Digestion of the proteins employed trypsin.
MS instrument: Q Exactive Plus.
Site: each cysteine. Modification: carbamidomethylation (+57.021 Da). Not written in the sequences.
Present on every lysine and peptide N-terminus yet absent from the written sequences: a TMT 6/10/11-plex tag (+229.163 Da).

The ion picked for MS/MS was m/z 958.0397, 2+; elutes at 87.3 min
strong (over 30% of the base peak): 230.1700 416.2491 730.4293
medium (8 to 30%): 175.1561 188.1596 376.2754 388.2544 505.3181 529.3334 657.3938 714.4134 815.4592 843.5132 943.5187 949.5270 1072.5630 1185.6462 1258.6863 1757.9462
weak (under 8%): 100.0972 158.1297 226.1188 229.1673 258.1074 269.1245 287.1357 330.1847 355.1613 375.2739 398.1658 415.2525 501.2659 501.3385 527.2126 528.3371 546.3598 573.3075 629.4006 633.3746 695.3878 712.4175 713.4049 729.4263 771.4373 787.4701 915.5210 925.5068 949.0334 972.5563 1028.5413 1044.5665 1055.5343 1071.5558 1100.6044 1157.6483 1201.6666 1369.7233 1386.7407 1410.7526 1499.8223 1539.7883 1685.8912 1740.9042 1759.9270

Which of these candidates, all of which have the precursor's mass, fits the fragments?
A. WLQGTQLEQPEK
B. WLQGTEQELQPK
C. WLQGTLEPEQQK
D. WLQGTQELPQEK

The answer is D. How many b and y ions match? 18 for A, 14 for B, 12 for C and 21 for D.

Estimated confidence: secure, 99%
Peak assignments:
230.1700: intact tag
730.4293: y_4
416.2491: b_1
376.2754: y_1
1072.5630: b_7
529.3334: b_2
1185.6462: b_8
657.3938: b_3
388.2544: a_1
505.3181: y_2
843.5132: y_5
949.5270: p-NH3 2+
943.5187: b_6
714.4134: b_4
1258.6863: y_9
815.4592: b_5
949.0334: p-H2O 2+
1044.5665: a_7
972.5563: y_6
1499.8223: y_11
501.3385: a_2
629.4006: a_3
1386.7407: y_10
1369.7233: y_10-NH3
1157.6483: a_8
787.4701: a_5
226.1188: int(PQ)
1201.6666: y_8
633.3746: y_3
1100.6044: y_7
258.1074: int(QE)
355.1613: int(PQE)
269.1245: int(QGT-H2O)
1539.7883: b_11
712.4175: y_4-H2O
925.5068: b_6-H2O
713.4049: y_4-NH3
287.1357: int(QGT)
915.5210: a_6
1055.5343: b_7-NH3
1410.7526: b_10